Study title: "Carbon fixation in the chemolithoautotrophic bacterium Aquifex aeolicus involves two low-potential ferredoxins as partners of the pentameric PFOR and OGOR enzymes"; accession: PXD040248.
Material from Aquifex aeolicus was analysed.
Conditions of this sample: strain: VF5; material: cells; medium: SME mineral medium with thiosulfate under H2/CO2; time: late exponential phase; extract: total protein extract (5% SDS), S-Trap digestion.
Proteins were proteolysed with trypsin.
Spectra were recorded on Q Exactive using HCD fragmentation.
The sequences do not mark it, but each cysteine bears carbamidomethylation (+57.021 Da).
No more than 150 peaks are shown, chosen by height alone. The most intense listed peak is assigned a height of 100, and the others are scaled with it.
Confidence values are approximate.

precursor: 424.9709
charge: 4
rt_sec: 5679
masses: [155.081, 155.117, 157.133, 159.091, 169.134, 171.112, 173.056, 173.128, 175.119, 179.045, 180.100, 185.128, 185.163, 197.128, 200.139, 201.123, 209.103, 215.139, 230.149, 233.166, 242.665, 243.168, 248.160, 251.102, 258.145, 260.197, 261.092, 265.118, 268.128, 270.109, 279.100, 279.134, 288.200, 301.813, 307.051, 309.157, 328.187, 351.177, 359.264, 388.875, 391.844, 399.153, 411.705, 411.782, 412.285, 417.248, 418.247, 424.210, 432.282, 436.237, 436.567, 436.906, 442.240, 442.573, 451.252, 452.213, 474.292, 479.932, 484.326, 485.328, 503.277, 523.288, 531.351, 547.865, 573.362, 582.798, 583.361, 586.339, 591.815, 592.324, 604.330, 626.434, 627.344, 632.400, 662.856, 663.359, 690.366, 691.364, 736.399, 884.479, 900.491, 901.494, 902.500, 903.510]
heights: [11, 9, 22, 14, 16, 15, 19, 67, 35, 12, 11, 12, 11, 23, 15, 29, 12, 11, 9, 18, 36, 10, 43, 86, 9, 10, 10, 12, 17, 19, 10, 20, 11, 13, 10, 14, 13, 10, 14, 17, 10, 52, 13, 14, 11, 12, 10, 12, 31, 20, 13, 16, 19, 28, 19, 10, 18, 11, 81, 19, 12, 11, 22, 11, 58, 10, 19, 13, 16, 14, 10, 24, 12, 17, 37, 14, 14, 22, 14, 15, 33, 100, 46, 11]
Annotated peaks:
- 248.160: y(2) +TK
- 432.282: y(4) +AI
- 531.351: y(5) +V
- 632.400: y(6) +T
- 523.288: y(9)^2 +FEH
- 591.815: y(10)^2 +H
- 627.344: y(11)^2 +A
- 662.856: y(12)^2 +A
- 442.240: y(12)^3
- 479.932: y(13)^3 +L
- 173.056: b(2) +DG
- 230.149: y(2)-H2O
- 442.573: y(12)^3+i
- 663.359: y(12)^2+i
Putative IDs:
- DGSLAAHFEHTVAITK (confident)
Mods: none | Molecular formula: C75H117N21O24 | Error: -2.1 ppm | Intensity explained: 17% | Bonds covered: 10 of 15 | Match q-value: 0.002 | Protein match: Methionine aminopeptidase (map, O66489) | Order taken from the database: D1-G2, F8-H10, A13-I14, T15-K16